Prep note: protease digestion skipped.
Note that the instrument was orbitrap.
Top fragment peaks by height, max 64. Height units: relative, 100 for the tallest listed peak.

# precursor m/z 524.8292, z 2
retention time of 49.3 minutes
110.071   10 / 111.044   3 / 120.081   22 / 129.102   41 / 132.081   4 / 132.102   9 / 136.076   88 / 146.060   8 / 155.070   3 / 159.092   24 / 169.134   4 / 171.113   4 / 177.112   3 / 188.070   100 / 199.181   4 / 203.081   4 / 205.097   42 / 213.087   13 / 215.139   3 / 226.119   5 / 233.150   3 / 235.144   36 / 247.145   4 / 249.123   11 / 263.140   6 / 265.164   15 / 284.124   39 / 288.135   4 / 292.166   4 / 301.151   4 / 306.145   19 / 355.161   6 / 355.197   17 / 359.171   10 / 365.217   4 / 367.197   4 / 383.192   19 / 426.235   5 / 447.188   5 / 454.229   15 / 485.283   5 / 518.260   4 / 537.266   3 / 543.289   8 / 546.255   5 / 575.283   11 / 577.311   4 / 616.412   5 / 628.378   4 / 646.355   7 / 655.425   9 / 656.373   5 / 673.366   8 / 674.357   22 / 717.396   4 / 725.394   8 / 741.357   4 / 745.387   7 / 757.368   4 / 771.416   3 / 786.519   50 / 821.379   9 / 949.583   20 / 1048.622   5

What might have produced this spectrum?
VYGLLRSKL (95%)

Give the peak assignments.
136.08 [immonium Y] | 786.52 [y7] | 235.14 [a2] | 949.58 [y8] | 132.10 [y1] | 263.14 [b2] | 616.41 [y5] | 292.17 [a3]

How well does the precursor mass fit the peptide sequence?
m/z calculated: 524.8293. Resulting error: -0.2 ppm.

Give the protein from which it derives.
Lysophosphatidic acid receptor 5 (LPAR5, Q9H1C0), residues 256 to 264.

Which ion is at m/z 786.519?
The ion y7 accounts for m/z 786.519: the last 7 residues (GLLRSKL), charge 1+.